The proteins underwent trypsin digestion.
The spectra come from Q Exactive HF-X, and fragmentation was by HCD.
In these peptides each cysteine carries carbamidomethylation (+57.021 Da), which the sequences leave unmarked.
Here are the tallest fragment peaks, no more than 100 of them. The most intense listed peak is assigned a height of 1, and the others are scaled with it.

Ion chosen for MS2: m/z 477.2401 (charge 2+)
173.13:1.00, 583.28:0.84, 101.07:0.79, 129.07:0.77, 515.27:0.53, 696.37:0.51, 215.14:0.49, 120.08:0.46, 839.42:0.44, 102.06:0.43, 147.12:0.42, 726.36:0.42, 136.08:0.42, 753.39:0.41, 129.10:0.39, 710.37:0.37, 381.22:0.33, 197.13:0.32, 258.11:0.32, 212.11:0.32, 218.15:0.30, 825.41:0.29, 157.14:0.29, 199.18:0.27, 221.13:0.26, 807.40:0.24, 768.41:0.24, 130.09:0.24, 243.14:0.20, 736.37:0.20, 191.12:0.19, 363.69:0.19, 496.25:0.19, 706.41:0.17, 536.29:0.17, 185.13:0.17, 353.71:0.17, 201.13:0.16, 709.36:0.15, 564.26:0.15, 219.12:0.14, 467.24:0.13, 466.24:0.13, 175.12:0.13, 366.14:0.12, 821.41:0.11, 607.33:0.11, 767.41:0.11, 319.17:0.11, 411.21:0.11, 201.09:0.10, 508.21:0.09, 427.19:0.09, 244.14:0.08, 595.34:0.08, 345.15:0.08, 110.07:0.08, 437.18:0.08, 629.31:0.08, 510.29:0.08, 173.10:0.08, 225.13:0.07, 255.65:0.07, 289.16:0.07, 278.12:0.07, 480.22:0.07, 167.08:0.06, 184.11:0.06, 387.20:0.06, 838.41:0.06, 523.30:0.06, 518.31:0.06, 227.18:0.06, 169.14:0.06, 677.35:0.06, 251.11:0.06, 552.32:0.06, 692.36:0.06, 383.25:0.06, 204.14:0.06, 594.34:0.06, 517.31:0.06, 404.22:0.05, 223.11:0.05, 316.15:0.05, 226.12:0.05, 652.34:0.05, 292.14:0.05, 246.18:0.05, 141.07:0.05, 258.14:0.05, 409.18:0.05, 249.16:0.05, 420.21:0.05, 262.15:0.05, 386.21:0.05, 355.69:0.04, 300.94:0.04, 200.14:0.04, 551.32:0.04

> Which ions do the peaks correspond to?
- 147.12: y1 +K
- 218.15: y2 +A
- 381.22: y3 +Y
- 496.25: y4 +D
- 583.28: y5 +S
- 292.14: y5²⁺
- 696.37: y6 +L
- 825.41: y7 +E
- 129.07: b2 +GA
- 258.11: b3 +E
- 129.10: y1-H2O
- 130.09: y1-NH3
- 200.14: y2-H2O
- 201.13: y2-NH3
- 807.40: y7-H2O
- 101.07: a2
- 316.15: int. LSD
- 366.14: int. SDY
- 437.18: int. SDYA
- 102.06: imm. E
- 136.08: imm. Y

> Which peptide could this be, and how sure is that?
GAELSDYAK
Est. probability: 99%

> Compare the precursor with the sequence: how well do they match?
Calculated m/z: 477.2324; error: +16.2 ppm.

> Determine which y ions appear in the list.
y1, y2, y3, y4, y5, y6 and y7.

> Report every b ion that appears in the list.
b2 and b3.